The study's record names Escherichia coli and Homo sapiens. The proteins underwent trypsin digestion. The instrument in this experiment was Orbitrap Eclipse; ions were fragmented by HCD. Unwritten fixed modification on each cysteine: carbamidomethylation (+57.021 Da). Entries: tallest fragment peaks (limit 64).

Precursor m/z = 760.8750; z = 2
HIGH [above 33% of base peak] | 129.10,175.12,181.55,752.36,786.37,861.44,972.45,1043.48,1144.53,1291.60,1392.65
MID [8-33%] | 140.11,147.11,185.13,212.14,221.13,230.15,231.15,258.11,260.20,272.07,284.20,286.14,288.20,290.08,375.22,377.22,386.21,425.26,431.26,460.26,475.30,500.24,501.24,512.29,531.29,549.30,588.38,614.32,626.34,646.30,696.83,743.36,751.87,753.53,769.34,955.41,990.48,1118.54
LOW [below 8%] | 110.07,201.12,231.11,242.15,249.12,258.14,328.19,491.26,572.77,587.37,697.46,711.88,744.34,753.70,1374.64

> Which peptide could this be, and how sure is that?
1. KTFTAWCNSHLR 99%

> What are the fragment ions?
175.12: y1 +R; 288.20: y2 +L; 425.26: y3 +H; 512.29: y4 +S; 626.34: y5 +N; 786.37: y6 +C; 972.45: y7 +W; 1043.48: y8 +A; 1144.53: y9 +T; 572.77: y9++; 1291.60: y10 +F; 646.30: y10++; 1392.65: y11 +T; 696.83: y11++; 230.15: b2 +KT; 377.22: b3 +F; 549.30: b5 +TA; 769.34: y6-NH3; 1374.64: y11-H2O; 212.14: b2-H2O; 460.26: b4-H2O; 531.29: b5-H2O; 751.87: prec-H2O++; 752.36: prec-NH3++; 221.13: TF-CO internal; 231.11: TF-H2O internal; 249.12: TF internal; 110.07: immonium H